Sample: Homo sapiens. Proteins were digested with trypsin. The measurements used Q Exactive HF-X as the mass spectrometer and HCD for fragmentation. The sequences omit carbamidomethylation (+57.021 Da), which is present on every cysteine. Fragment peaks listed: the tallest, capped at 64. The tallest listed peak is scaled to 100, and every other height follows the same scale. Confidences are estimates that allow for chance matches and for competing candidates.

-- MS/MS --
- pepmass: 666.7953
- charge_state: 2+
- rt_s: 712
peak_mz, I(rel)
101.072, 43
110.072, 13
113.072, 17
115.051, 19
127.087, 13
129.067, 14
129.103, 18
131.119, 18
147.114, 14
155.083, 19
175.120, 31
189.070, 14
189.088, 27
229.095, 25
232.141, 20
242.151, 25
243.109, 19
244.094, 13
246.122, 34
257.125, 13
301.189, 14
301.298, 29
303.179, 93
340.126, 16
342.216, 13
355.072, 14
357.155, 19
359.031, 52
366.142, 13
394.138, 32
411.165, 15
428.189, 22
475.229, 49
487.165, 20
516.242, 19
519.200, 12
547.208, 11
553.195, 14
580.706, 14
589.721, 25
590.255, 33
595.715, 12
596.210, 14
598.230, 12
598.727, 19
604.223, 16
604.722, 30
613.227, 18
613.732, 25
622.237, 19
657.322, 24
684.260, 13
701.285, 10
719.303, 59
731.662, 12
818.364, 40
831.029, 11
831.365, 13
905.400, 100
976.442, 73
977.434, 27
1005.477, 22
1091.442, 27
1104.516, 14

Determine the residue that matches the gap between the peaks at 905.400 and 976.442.
A difference of 71.042 is observed; it matches alanine (A), residue mass 71.037.

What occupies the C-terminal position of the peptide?
Arginine, written R.

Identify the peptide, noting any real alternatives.
GGNQASVEN(deam)GN(deam)AGR
Confidence: 0.99

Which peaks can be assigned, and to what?
Q immonium 101.072, b2 115.051, internal AG 129.067, y1 175.120, b3 229.095, y2 232.141, internal NQ 243.109, internal GN(deam)A 244.094, y3 303.179, b4-NH3 340.126, b4 357.155, b5-NH3 411.165, b5 428.189, y5 475.229, y6 590.255, y7-H2O 701.285, y7 719.303, y8 818.364, y9 905.400, y10 976.442, y11 1104.516

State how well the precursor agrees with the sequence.
We calculate m/z 666.7924, so the error is +4.4 ppm.

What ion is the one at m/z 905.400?
The ion at m/z 905.400 is y9, corresponding to the last 9 residues (SVENGNAGR), charge 1+.

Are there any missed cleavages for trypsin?
Missed cleavages: none.

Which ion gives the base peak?
That peak, m/z 905.400, is y9: the last 9 residues (SVENGNAGR), charge 1+.